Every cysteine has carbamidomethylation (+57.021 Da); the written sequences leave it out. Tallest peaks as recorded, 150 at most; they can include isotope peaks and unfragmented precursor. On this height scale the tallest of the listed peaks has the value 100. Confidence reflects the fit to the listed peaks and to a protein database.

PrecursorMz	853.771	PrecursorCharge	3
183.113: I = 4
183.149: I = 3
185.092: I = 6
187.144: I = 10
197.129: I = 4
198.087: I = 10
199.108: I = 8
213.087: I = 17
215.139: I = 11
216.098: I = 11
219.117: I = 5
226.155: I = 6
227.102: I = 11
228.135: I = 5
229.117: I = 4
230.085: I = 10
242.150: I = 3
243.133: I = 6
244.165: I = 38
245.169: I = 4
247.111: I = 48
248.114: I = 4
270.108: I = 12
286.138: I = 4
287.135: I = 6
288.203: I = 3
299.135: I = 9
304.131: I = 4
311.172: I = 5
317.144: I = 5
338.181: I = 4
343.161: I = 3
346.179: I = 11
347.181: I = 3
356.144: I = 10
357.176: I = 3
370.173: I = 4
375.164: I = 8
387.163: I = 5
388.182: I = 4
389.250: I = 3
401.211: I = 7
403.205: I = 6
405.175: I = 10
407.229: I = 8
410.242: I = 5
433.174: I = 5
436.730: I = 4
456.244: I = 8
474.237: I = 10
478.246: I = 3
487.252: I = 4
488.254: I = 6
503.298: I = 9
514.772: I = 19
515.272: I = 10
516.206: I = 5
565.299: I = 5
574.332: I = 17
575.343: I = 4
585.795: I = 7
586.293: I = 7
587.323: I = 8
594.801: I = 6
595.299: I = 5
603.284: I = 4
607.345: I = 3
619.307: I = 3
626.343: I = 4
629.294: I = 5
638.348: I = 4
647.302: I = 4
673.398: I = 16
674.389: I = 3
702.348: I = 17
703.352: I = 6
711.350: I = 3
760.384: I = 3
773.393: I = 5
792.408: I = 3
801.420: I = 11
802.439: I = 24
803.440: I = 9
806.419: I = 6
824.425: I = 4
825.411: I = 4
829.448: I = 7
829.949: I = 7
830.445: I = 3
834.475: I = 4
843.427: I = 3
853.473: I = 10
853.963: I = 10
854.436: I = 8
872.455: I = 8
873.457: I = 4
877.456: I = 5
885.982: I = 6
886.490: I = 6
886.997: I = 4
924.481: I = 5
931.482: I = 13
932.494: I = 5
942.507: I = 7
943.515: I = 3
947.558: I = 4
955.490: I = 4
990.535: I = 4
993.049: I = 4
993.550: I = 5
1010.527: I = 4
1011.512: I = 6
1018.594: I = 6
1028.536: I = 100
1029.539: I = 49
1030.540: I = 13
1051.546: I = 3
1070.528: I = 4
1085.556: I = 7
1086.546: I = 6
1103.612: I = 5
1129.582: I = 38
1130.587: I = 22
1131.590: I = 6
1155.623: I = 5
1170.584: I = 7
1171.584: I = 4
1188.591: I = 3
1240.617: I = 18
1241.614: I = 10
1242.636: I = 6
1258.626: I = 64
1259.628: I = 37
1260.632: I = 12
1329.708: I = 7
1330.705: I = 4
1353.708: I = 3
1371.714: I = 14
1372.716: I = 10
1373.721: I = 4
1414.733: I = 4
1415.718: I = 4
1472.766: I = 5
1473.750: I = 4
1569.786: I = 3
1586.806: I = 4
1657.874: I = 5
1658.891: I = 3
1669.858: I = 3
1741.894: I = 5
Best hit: VM(ox)VGAIDVATNTIETPEEVANTLR - almost certain, 99%
Monoisotopic mass: 2558.2898 Da | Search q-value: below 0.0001 | Source protein: 5-methyltetrahydropteroyltriglutamate-homocysteine methyltransferase (metE, Q1LD42)
Ions assigned: 1028.54 y9; 1258.63 y11; 1029.54 y9 13C; 247.11 b2; 1129.58 y10; 1259.63 y11 13C; 802.44 y7; 1130.59 y10 13C; 514.77 y9++; 1240.62 y11-H2O; 702.35 b7; 574.33 y5; 673.40 y6; 1371.71 y12; 1030.54 y9 13C2; 931.48 y8; 1260.63 y11 13C2; 227.10 internal-PE; 801.42 b8; 215.14 internal-TI; 346.18 b3; 216.10 internal-TN; 474.24 b5; 187.14 internal-TI-CO; 515.27 y9++ 13C; 1372.72 y12 13C; 356.14 internal-PEE; 1241.61 y11-H2O 13C; 198.09 internal-TN-H2O; 299.14 internal-TNT-H2O; 803.44 y7 13C; 503.30 y4; 587.32 b6; 199.11 internal-TP; 872.46 b9; 1170.58 b12-H2O; 1131.59 y10 13C2; 703.35 b7 13C; 243.13 internal-IE; 287.14 internal-ATN; 1011.51 y9-NH3; 403.21 b4; 228.14 internal-VGA; 565.30 y10++; 219.12 a2; 1472.77 y13; 932.49 y8 13C; 317.14 internal-TNT; 410.24 b5-CH4SO; 1373.72 y12 13C2; 1171.58 b12-H2O 13C; 248.11 b2 13C; 229.12 internal-ID; 183.11 b2-CH4SO; 286.14 internal-DVA; 304.13 internal-M(ox)VG; 1070.53 b11-NH3; 955.49 b10-H2O; 1010.53 y9-H2O; 873.46 b9 13C; 388.18 internal-ATNT; 1586.81 y14; 638.35 b7-CH4SO; 197.13 internal-TI-H2O; 1353.71 y12-H2O; 1569.79 y14-NH3; 242.15 internal-GAI; 347.18 b3 13C; 288.20 y2; 389.25 y3; 1669.86 y15-H2O; 357.18 internal-GAID; 1188.59 b12
Looks chimeric with: AAPDGYTLLGGTISSHAINISLYPK, charge 3, m/z 853.79; its peaks: 244.17 y2; 407.23 y3; 607.35 y5; 834.48 y7; 947.56 y8; 1018.59 y9; 1329.71 y12

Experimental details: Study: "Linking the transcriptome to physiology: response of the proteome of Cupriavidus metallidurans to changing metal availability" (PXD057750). The sample was obtained from Cupriavidus metallidurans CH34. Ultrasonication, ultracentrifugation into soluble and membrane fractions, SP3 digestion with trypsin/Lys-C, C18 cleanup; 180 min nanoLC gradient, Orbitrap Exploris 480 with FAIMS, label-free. Recorded for this sample: medium: Tris-buffered mineral salt medium with sodium gluconate. Proteolytic enzyme: trypsin. Fragmentation was carried out by HCD, with Orbitrap Exploris 480 as the instrument.